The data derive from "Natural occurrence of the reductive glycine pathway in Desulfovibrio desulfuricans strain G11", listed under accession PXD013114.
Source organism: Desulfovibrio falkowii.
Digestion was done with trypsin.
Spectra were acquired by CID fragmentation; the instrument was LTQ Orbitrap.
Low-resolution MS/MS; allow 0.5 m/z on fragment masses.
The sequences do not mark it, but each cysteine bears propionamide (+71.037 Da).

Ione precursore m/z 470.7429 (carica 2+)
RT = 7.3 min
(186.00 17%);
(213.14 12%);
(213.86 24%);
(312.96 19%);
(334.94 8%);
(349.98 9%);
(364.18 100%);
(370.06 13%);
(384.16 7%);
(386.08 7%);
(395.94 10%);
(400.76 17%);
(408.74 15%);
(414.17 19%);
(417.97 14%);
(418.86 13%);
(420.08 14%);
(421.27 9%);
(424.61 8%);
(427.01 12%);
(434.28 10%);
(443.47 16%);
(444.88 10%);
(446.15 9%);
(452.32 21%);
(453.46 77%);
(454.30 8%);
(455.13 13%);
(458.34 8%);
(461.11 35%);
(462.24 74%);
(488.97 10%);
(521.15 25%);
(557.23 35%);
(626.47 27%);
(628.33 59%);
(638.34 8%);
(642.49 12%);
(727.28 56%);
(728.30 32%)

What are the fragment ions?
420.08 = y(3) | 557.23 = y(4) | 628.33 = y(5) | 727.28 = y(6) | 364.18 = y(6)^2 | 213.86 = b(2) | 312.96 = b(3) | 384.16 = b(4) | 521.15 = b(5) | 186.00 = a(2) | 728.30 = y(6) iso1

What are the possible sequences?
NVVAHCAR
Confidence: 99%
Not ruled out: none in contention